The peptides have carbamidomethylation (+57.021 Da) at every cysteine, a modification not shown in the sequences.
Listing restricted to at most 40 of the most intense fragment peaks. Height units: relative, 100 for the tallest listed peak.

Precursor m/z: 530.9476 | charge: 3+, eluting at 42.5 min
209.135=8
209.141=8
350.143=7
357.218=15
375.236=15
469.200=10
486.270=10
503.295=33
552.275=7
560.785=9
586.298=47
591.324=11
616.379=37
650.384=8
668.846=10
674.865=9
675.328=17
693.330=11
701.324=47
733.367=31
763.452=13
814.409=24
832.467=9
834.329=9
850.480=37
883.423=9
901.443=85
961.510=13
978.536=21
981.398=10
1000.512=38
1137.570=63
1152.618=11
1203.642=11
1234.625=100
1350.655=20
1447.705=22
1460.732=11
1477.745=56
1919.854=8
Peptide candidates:
#1 IKDPHVSLDFYTR - 99%
Modifications: none
Precursor mass error: +0.5 ppm
Matched intensity: 55%
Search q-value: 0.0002
Order not fixed by the main ion series: F10-R13
Annotated peaks: y4 (586.298) | b5 (591.324) | y11(2+) (675.328) | y5 (701.324) | y6 (814.409) | y7-18 (883.423) | y7 (901.443) | y8 (1000.512) | y9 (1137.570) | y10 (1234.625) | y12-17 (1460.732) | y12 (1477.745)

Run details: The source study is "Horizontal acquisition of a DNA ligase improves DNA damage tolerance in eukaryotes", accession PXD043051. Sampled organism(s): Adineta vaga. Recorded for this sample: material: whole animal soluble protein extract. Enzyme used for proteolysis: trypsin. The instrument used was timsTOF Pro.